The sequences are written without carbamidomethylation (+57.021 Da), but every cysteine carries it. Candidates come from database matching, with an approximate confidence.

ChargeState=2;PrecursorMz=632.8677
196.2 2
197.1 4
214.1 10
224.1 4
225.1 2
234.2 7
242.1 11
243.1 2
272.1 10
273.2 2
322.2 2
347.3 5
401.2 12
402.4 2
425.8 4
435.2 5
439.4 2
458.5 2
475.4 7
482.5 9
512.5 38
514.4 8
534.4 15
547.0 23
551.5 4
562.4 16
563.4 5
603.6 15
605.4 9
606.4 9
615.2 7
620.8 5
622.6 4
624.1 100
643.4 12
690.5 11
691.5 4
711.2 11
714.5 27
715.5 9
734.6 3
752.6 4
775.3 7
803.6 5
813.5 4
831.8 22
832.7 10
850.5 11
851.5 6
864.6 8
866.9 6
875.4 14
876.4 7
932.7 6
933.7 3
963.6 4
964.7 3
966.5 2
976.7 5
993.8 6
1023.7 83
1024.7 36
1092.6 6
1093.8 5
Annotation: 272.1 y2 | 401.2 y3 | 514.4 y4 | 643.4 y5 | 714.5 y6 | 813.5 y7 | 1023.7 y9 | 512.5 y9^2 | 242.1 b2 | 551.5 b5 | 864.6 b8 | 993.8 b9 | 224.1 b2-H2O | 322.2 b3-NH3 | 435.2 b4-NH3 | 534.4 b5-NH3 | 605.4 b6-NH3 | 734.6 b7-NH3 | 976.7 b9-NH3 | 214.1 a2 | 624.1 prec-H2O^2 | 402.4 y3 isotope | 715.5 y6 isotope | 1024.7 y9 isotope
Possible sequences:
1. QIPLVAELEPR 0.99
Share of listed intensity explained: 60% | Bonds covered: 7 of 10 | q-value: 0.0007 | Residues whose order the peaks leave open: Q1-I2, P3-L4, P10-R11

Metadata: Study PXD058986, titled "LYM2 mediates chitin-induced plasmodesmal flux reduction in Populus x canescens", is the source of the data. The specimen is from Populus tremula x Populus alba. Leaf extract chitin magnetic-bead pull-down, SDS-PAGE, excised gel region in-gel trypsin digest, C18 stage tip; nanoLC on Acclaim PepMap RSLC, Orbitrap Velos Pro, data-dependent top15 CID in ion trap (MaxQuant peak lists). Sample conditions: strain: INRA 717-1B4; material: leaf; extract: chitin bead affinity pull-down, SDS-PAGE gel slice in-gel tryptic digest. The peptides result from digestion with trypsin. Data were collected on LTQ Orbitrap Velos. The fragment scans are low resolution (about ±0.5 m/z).